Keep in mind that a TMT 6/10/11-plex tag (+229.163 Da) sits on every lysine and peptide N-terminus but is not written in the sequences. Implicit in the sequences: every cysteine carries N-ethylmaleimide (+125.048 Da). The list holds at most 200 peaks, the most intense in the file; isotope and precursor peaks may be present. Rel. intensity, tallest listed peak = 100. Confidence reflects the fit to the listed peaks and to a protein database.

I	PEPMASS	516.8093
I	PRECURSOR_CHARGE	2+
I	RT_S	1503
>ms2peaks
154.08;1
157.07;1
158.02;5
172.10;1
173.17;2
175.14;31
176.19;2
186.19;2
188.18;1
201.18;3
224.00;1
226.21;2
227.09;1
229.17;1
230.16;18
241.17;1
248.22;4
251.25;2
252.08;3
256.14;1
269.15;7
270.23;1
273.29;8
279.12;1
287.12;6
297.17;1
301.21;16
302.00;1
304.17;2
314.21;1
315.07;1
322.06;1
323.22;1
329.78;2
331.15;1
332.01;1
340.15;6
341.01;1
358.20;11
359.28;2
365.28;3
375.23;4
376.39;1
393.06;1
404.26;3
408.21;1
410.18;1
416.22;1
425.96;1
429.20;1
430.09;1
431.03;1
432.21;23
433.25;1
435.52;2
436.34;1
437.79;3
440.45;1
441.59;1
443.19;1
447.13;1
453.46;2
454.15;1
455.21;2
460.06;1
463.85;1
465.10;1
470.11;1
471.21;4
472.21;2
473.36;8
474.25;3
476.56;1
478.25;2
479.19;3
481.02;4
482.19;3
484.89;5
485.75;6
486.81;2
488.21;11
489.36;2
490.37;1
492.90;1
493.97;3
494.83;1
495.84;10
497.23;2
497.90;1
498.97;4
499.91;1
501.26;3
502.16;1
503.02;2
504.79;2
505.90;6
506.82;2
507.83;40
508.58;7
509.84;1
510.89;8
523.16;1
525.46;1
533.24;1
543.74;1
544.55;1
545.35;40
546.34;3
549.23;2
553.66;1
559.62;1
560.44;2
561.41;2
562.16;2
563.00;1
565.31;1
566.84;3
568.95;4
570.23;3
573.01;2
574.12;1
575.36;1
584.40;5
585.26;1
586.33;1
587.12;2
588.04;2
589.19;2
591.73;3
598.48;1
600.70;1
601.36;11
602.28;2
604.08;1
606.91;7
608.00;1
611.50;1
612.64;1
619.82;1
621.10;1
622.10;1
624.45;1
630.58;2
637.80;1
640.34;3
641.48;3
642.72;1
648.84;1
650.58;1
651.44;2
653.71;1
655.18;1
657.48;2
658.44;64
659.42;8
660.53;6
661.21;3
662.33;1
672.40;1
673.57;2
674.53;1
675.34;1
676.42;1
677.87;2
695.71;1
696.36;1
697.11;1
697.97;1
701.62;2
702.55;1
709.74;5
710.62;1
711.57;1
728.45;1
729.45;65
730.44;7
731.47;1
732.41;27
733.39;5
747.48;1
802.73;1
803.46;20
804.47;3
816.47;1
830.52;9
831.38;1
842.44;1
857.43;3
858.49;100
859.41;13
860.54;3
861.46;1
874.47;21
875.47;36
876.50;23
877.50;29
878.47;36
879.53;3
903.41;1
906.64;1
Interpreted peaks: 175.14 (y1) | 304.17 (y2) | 375.23 (y3) | 488.21 (y4) | 601.36 (y5) | 732.41 (y6) | 301.21 (b1) | 432.21 (b2) | 545.35 (b3) | 658.44 (b4) | 729.45 (b5) | 858.49 (b6) | 287.12 (y2-NH3) | 358.20 (y3-NH3) | 640.34 (b4-H2O) | 273.29 (a1) | 404.26 (a2) | 830.52 (a6) | 507.83 (p-H2O^2+) | 359.28 (y3-NH3 isotope) | 376.39 (y3 isotope) | 433.25 (b2 isotope) | 489.36 (y4 isotope) | 546.34 (b3 isotope) | 602.28 (y5 isotope) | 659.42 (b4 isotope) | 730.44 (b5 isotope) | 733.39 (y6 isotope) | 859.41 (b6 isotope)
Candidates, best first:
  AMILAER (99%)
PTMs: only the fixed ones; Calculated mass: 1031.6000 Da; Precursor error: +3.9 ppm; Backbone bonds with an ion: 6 of 6; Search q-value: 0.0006; Protein match: Small ribosomal subunit protein mS34 (Mrps34, Q9JIK9); Organism: Mus musculus; Measured neutral mass: 1031.604 Da; Order not fixed by the main ion series: none

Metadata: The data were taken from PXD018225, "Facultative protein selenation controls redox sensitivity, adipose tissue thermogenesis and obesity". Sample from Mus musculus. Tissue homogenized with TCEP and iodoacetamide or NEM alkylation, LysC/trypsin digestion, C18 SPE; nanoLC C18 180 min gradient, data-dependent MS/MS on Orbitrap (Fusion/Velos), some experiments with TMT SPS-MS3 quantitation. The digesting enzyme was trypsin. Acquisition: CID on LTQ Orbitrap Velos. Fragment m/z values are accurate only to about 0.5.